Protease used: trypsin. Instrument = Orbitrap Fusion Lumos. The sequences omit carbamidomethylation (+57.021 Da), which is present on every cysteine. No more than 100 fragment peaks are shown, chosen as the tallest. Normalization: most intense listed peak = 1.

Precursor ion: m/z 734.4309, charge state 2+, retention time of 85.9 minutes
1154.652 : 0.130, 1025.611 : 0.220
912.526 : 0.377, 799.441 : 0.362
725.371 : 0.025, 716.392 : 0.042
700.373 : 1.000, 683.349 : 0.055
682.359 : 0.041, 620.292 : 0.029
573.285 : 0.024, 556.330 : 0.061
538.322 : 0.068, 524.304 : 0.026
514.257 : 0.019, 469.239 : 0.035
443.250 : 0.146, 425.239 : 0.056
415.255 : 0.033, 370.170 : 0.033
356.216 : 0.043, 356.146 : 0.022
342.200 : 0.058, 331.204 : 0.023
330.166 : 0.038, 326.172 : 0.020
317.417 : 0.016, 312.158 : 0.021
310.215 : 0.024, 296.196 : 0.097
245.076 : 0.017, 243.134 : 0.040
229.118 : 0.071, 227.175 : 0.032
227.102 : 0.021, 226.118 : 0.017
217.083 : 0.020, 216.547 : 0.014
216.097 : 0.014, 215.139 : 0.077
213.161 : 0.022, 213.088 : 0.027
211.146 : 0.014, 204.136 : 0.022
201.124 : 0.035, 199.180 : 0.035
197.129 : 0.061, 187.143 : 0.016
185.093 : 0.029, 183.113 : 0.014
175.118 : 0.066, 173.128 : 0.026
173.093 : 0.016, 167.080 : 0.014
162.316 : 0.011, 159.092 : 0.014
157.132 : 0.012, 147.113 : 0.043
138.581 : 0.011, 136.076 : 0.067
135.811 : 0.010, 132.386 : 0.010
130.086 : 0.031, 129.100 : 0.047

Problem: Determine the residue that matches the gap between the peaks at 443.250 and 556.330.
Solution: A difference of 113.080 is observed; it matches leucine or isoleucine (L/I), residue mass 113.084.

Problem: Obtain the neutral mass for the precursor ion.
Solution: The value is 1466.847 Da, the product of (m/z − 1.00728) and 2.

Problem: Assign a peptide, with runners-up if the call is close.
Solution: LTVEILVPSGQVGR
Estimated confidence: 0.99

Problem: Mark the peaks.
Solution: 167.080 [int(PS-H2O)] | 173.128 [int(TV-CO)] | 175.118 [y1] | 183.113 [int(TV-H2O)] | 185.093 [int(PS)] | 187.143 [a2] | 197.129 [b2-H2O] | 199.180 [int(IL-CO)] | 201.124 [int(TV)] | 213.161 [int(LV)] | 215.139 [b2] | 227.175 [int(IL)] | 229.118 [int(VE)] | 243.134 [int(EI)] | 296.196 [b3-H2O] | 312.158 [int(TVE-H2O)] | 330.166 [int(TVE)] | 342.200 [int(VEI)] | 356.216 [int(EIL)] | 370.170 [int(PSGQ)] | 415.255 [a4] | 425.239 [b4-H2O] | 443.250 [b4] | 469.239 [int(PSGQV)] | 538.322 [b5-H2O] | 556.330 [b5] | 682.359 [y7-H2O] | 683.349 [y7-NH3] | 700.373 [y7] | 799.441 [y8] | 912.526 [y9] | 1025.611 [y10] | 1154.652 [y11]

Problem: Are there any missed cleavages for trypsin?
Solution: No site was missed.

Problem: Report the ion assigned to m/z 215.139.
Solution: m/z 215.139, ion b2, the first 2 residues (LT), charge 1+.

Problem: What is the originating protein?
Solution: RRM domain-containing protein (g.27275, A0A1B6FSQ9, Cuerna arida), residues 466 to 479 (not unique: other genes encoding it, 5).

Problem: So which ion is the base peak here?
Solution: The peak at m/z 700.373 belongs to y7, i.e. the last 7 residues (PSGQVGR), charge 1+.